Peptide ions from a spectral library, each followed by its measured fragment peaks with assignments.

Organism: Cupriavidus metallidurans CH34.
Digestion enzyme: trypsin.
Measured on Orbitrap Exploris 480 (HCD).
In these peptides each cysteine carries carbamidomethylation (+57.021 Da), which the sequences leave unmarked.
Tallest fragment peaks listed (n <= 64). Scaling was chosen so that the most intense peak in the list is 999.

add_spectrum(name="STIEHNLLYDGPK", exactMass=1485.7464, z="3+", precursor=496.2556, ions=[(155.081,83,"internal GP"),(161.092,519,"a2+"),(166.061,38),(169.133,38),(171.076,59,"b2-H2O+"),(187.144,257,"internal TI-CO"),(189.087,308,"b2+"),(197.129,79,"internal TI-H2O"),(200.139,123,"internal NL-CO"),(215.139,106,"internal TI"),(221.103,88),(226.155,62,"y2-H2O+"),(228.133,49,"internal NL"),(235.118,37),(243.134,40,"internal IE"),(244.165,239,"y2+"),(249.098,186,"internal EH-H2O"),(250.081,37),(252.109,151,"internal HN"),(267.108,187,"internal EH"),(283.176,42,"y3-H2O+"),(301.186,999,"y3+"),(332.656,89,"b6-H2O++"),(347.184,43),(363.141,94),(365.194,58,"internal HNL"),(375.201,54),(375.696,66),(380.194,150,"internal IEH"),(381.147,99),(384.207,74),(398.203,45,"b7++"),(416.213,231,"y4+"),(438.235,35),(448.238,45),(466.240,58),(476.225,61),(494.236,154,"internal IEHN"),(520.268,85,"y9-NH3++"),(520.762,53),(528.775,360,"y9++"),(561.269,67,"y5-H2O+"),(568.269,39,"b5+"),(575.777,45),(579.274,553,"y5+"),(584.292,87,"y10-H2O++"),(593.298,65,"y10++"),(595.285,40),(607.321,98),(649.839,76,"y11++"),(650.333,60),(664.307,39,"b6-H2O+"),(674.347,41,"y6-H2O+"),(682.316,140,"b6+"),(692.360,426,"y6+"),(700.864,43),(720.401,48),(756.363,70),(795.397,70,"b7+"),(805.445,260,"y7+"),(902.467,49,"y8-NH3+"),(919.487,442,"y8+"),(999.491,37),(1056.542,118,"y9+")])
Reliability: 99%